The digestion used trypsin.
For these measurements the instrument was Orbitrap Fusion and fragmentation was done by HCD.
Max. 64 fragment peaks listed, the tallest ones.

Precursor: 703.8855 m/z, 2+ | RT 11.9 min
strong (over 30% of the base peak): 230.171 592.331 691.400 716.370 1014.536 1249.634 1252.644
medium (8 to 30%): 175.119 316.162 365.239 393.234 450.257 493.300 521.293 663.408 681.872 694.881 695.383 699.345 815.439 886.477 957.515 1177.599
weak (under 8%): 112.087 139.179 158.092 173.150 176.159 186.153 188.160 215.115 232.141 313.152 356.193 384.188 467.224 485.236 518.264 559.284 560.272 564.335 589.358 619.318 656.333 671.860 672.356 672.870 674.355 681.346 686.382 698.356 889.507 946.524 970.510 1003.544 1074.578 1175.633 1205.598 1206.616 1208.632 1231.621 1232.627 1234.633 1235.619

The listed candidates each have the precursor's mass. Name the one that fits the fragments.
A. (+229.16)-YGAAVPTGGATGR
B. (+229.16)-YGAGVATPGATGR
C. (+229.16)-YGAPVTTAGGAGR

Answer: A ((+229.16)-YGAAVPTGGATGR).

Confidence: 0.99
Peak annotations: 691.400 b5 | 716.370 y8 | 592.331 b4 | 230.171 tag ion | 1014.536 y12 | 521.293 b3 | 393.234 b1 | 886.477 y10 | 699.345 y8-NH3 | 815.439 y9 | 365.239 a1 | 663.408 a5 | 450.257 b2 | 695.383 precursor-H2O^2 iso1 | 175.119 y1 | 694.881 precursor-H2O^2 | 957.515 y11 | 493.300 a3 | 316.162 y3-NH3 | 564.335 a4 | 1074.578 b10 | 158.092 y1-NH3 | 384.188 int. PTGGA | 889.507 b7 | 1003.544 b9 | 313.152 int. PTGG | 215.115 y2-NH3 | 232.141 y2 | 698.356 y8-H2O | 112.087 immonium R-NH3 | 1175.633 b11 | 485.236 int. PTGGAT | 946.524 b8 | 619.318 y7